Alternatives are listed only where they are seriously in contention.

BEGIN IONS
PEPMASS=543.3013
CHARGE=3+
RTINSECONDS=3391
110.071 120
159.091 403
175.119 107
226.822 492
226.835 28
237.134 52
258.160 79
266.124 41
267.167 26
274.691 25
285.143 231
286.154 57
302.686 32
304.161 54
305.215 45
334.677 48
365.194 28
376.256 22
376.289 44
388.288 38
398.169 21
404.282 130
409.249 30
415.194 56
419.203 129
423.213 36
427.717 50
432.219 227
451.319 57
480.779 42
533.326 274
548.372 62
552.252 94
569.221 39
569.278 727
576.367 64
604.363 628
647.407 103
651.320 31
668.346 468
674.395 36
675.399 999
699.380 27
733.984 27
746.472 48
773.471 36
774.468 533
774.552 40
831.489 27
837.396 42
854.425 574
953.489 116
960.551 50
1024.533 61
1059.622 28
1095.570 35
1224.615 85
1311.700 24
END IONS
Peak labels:
175.119 y1
304.161 y2
432.219 y3
569.278 y4
285.143 y4++
668.346 y5
334.677 y5++
854.425 y6
427.717 y6++
953.489 y7
1024.533 y8
1095.570 y9
1224.615 y10
404.282 b1
533.326 b2
604.363 b3
675.399 b4
774.468 b5
960.551 b6
1059.622 b7
286.154 y2-H2O
415.194 y3-NH3
552.252 y4-NH3
651.320 y5-NH3
837.396 y6-NH3
419.203 y6-NH3++
376.289 a1
576.367 a3
647.407 a4
746.472 a5
237.134 int. VH
266.124 int. HQ
365.194 int. VHQ
423.213 int. WVH
110.071 immonium H
159.091 immonium W
305.215 tag ion
Possible identities:
* (tmtpro)-VEAAVWVHQER (confidence 99%)
Elemental formula: C67[13C]7H115N19[15N]2O20; Theoretical neutral mass: 1626.8803 Da; Precursor mass error: +1.1 ppm; Cleavages seen: 10 of 10; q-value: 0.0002; Order not fixed by the main ion series: none

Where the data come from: Protein digestion was performed with trypsin. These spectra were measured on Orbitrap Fusion Lumos.